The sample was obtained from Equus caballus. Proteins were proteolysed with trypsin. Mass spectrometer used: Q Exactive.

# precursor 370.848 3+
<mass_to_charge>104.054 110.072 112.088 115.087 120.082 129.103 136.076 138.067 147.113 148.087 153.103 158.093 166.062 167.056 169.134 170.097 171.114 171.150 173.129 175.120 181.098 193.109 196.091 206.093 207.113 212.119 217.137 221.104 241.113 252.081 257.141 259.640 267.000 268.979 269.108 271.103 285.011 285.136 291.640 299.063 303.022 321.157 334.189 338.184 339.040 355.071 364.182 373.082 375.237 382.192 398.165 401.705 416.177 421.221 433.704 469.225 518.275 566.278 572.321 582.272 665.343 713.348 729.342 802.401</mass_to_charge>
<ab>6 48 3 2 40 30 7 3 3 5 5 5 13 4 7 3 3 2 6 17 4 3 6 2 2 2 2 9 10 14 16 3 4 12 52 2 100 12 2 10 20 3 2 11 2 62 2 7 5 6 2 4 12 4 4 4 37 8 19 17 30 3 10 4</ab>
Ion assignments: 175.120 -> y1 | 338.184 -> y2 | 469.225 -> y3 | 582.272 -> y4 | 291.640 -> y4^2+ | 729.342 -> y5 | 433.704 -> y6^2+ | 382.192 -> b3 | 158.093 -> y1-NH3 | 321.157 -> y2-NH3 | 364.182 -> b3-H2O | 217.137 -> a2 | 416.177 -> internal-MHF | 104.054 -> imm M | 110.072 -> imm H | 112.088 -> imm R-NH3 | 120.082 -> imm F | 136.076 -> imm Y
Assignment: IMHFP[Oxidation]MYR - 65%; else IMHFPM[Oxidation]YR - 15%
Same sequence; the site is what is uncertain.
From protein: Clusterin (CLU, Q29482) | Protein's organism: Equus caballus | Precursor neutral mass: 1109.522 Da